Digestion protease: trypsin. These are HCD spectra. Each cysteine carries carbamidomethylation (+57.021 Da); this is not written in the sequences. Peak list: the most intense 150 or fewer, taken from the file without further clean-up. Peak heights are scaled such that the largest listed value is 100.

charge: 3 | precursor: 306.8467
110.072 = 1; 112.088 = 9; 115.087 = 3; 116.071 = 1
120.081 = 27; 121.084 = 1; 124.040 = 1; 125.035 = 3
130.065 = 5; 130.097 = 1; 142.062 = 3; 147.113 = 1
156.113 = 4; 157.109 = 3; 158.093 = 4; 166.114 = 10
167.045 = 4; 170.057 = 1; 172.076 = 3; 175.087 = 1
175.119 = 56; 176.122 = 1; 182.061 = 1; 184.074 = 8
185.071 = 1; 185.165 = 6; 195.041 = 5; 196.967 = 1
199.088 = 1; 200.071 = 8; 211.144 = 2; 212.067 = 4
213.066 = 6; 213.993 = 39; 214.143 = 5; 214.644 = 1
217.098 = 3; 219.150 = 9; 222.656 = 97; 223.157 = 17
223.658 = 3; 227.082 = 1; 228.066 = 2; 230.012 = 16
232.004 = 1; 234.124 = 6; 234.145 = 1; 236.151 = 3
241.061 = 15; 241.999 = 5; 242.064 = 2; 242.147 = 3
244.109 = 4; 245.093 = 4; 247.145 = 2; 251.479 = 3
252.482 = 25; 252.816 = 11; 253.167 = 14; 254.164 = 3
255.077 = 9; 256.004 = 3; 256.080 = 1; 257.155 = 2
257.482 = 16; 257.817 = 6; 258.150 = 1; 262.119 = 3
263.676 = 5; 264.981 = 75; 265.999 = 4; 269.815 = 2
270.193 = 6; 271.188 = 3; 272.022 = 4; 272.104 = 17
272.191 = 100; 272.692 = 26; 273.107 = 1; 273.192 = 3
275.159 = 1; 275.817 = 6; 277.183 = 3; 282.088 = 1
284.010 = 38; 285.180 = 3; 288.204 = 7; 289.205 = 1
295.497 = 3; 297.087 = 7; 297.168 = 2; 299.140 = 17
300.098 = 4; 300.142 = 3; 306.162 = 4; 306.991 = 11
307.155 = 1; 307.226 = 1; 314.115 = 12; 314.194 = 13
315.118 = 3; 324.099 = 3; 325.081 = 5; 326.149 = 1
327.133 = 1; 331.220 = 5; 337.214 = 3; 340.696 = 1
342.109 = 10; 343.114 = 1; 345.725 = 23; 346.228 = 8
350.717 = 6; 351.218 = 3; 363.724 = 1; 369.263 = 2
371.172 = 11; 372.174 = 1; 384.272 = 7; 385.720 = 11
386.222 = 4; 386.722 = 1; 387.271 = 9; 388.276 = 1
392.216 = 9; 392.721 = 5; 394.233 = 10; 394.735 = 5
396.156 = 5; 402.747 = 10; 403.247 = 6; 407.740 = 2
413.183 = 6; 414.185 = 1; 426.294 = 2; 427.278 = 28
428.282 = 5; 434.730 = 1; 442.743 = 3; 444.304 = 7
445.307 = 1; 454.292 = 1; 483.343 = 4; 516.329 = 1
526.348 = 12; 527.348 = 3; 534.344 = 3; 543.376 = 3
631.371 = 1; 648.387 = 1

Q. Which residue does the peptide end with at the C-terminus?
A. That is arginine (R).

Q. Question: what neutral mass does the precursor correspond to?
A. 917.518 Da, from (m/z − 1.00728) × 3.

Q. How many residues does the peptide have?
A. A total of 7 residues.

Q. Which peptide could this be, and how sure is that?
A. NNFVIRR 0.99

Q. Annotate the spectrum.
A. {"112.088": "imm(R-NH3)", "120.081": "imm(F)", "121.084": "imm(F) isotope", "157.109": "y1-H2O", "158.093": "y1-NH3", "166.114": "y2²⁺", "175.119": "y1", "176.122": "y1 isotope", "212.067": "b2-NH3", "214.143": "y3-NH3²⁺", "214.644": "y3-NH3²⁺ isotope", "219.150": "FV-CO internal", "222.656": "y3²⁺", "223.157": "y3²⁺ isotope", "223.658": "y3²⁺ 2nd isotope", "234.124": "NF-CO internal", "247.145": "FV internal", "262.119": "NF internal", "263.676": "y4-NH3²⁺", "270.193": "IR internal", "272.191": "y4²⁺", "272.692": "y4²⁺ isotope", "273.192": "y4²⁺ 2nd isotope", "314.194": "y2-NH3", "331.220": "y2", "337.214": "y5-NH3²⁺", "345.725": "y5²⁺", "346.228": "y5²⁺ isotope", "369.263": "VIR internal", "394.233": "y6-NH3²⁺", "394.735": "y6-NH3²⁺ isotope", "402.747": "y6²⁺", "403.247": "y6²⁺ isotope", "426.294": "y3-H2O", "427.278": "y3-NH3", "428.282": "y3-NH3 isotope", "444.304": "y3", "445.307": "y3 isotope", "516.329": "FVIR internal", "526.348": "y4-NH3", "527.348": "y4-NH3 isotope", "543.376": "y4"}

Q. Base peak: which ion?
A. At m/z 272.191 the ion is y4²⁺, which denotes the last 4 residues (VIRR), charge 2+.

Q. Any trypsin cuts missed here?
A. Missed sites: 1, after R6.

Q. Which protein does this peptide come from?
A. EGF-containing fibulin-like extracellular matrix protein 1 (EFEMP1, Q12805), residues 135 to 141.